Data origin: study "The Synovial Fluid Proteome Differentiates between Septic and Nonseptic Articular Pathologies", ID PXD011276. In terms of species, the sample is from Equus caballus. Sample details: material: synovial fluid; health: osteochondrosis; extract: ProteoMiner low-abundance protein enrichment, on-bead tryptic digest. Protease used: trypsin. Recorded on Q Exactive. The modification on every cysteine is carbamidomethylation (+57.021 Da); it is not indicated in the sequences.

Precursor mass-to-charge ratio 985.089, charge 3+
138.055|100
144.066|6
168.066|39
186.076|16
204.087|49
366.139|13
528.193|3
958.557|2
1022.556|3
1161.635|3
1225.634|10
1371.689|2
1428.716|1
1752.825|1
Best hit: not identified
Neutral mass: 2952.245 Da